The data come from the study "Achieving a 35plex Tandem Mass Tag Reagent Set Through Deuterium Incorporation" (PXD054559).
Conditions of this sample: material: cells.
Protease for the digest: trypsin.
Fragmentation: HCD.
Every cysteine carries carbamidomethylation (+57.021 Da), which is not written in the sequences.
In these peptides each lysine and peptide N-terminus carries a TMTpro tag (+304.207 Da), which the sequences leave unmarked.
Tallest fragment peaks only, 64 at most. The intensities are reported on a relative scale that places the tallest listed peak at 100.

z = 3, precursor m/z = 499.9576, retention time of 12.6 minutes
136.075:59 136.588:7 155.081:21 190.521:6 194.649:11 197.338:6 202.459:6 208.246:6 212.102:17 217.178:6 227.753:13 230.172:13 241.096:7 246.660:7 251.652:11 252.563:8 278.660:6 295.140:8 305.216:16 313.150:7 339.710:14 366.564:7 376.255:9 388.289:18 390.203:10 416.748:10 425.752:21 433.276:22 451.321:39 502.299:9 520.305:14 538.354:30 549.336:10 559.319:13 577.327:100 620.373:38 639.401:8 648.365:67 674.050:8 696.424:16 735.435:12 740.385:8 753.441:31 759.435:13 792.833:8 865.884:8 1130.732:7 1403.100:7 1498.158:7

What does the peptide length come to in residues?
The peptide is 11 residues long.

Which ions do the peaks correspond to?
451.321 [y1] | 538.354 [y2] | 639.401 [y3] | 696.424 [y4] | 753.441 [y5] | 425.752 [y6^2+] | 376.255 [b1] | 433.276 [b2] | 520.305 [b3] | 577.327 [b4] | 648.365 [b5] | 339.710 [y4-H2O^2+] | 735.435 [y5-H2O] | 416.748 [y6-H2O^2+] | 502.299 [b3-H2O] | 559.319 [b4-H2O] | 549.336 [a4] | 620.373 [a5] | 155.081 [int PG] | 212.102 [int PGG] | 313.150 [int SGAP] | 305.216 [intact tag]

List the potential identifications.
AGSGAPGGTSK
Est. probability: 99%
Other candidates: none

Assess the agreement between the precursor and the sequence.
The deviation from the calculated m/z of 499.9554 is +4.4 ppm.

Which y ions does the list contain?
y1, y2, y3, y4, y5 and y6.

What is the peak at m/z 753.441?
It is y5 at m/z 753.441: the last 5 residues (GGTSK), charge 1+.

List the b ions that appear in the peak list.
b1, b2, b3, b4 and b5.